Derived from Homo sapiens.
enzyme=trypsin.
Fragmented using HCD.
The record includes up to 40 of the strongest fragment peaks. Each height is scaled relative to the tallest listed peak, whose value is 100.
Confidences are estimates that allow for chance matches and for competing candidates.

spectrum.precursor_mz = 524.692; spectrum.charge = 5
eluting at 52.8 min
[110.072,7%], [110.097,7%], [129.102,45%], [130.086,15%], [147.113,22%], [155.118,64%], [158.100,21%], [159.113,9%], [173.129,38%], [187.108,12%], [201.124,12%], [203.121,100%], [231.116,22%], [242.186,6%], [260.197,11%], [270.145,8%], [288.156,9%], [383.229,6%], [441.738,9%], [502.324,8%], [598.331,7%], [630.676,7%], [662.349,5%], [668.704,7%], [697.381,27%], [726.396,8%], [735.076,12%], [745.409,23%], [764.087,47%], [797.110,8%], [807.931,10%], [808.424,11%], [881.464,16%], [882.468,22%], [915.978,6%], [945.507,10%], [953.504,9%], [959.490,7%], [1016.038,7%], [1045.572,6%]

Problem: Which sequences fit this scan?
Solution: VMVSISLKFYKELQAHGADELLK (0.99)

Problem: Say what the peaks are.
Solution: 110.072 immonium H; 129.102 y1-18; 130.086 y1-17; 147.113 y1; 159.113 internal VS-28; 173.129 internal SI-28; 187.108 internal VS; 201.124 internal SI; 203.121 a2; 231.116 b2; 242.186 y2-18; 260.197 y2; 270.145 internal SIS-18; 288.156 internal SIS; 441.738 y8^2+; 502.324 y4; 630.676 y16^3+; 662.349 y12^2+; 697.381 y18^3+; 726.396 y13^2+; 735.076 y19^3+; 745.409 y7; 764.087 y20^3+; 797.110 y21^3+; 807.931 y14^2+; 881.464 y15^2+; 882.468 y8; 945.507 y16^2+; 953.504 y9; 1045.572 y18^2+